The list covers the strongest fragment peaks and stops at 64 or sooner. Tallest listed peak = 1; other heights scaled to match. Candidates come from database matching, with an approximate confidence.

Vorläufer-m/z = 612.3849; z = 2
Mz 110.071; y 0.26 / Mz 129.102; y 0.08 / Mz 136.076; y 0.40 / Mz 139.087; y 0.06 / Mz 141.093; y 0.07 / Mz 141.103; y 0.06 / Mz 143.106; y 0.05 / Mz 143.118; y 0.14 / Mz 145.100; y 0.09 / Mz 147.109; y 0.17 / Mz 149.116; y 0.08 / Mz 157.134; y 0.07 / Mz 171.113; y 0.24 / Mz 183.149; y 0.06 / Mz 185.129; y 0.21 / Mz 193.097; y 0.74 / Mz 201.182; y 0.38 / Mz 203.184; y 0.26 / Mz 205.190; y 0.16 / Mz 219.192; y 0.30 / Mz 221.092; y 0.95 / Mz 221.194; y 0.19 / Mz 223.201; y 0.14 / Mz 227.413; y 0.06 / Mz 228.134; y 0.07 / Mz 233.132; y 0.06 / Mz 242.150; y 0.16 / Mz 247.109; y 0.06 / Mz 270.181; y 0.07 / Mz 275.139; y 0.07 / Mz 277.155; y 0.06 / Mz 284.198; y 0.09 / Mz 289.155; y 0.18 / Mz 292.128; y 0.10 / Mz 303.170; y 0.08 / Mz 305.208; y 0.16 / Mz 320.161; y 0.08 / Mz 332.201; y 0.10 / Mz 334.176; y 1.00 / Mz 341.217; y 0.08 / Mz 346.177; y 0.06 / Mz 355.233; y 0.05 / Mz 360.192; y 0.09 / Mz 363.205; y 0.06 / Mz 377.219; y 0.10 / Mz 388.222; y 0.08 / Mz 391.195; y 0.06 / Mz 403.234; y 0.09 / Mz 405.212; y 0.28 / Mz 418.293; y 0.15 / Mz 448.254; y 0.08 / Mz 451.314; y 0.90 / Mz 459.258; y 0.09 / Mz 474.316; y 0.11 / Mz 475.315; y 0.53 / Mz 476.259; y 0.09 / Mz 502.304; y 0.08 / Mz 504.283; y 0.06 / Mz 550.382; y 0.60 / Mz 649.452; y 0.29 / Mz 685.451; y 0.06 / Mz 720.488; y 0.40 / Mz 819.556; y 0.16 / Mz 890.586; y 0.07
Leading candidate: GYLAVAVVK[iTRAQ8plex] - near certain
Calculated monoisotopic mass: 1222.7592 Da
Intensity explained: 60%
Backbone bonds with an ion: 7 of 8
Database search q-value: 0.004
Neutral mass: 1222.755 Da
Residues whose order the peaks leave open: G1-Y2
Annotated peaks: 136.076: imm Y | 143.118: int. AV-CO | 157.134: int. LA-CO | 171.113: int. AV | 185.129: int. LA | 193.097: a2 | 221.092: b2 | 242.150: int. AVA | 270.181: int. VAV | 277.155: int. YL | 284.198: int. LAV | 305.208: whole tag | 334.176: b3 | 341.217: int. AVAV | 355.233: int. LAVA | 377.219: a4 | 405.212: b4 | 451.314: y1 | 504.283: b5 | 550.382: y2 | 649.452: y3 | 720.488: y4 | 819.556: y5 | 890.586: y6

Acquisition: Species: Capra hircus. Conditions of this sample: strain: Anhui white goat; material: ovary; itraq mix: prepubertal and pubertal ovaries. Protein digestion was performed with trypsin. MS used: Q Exactive HF.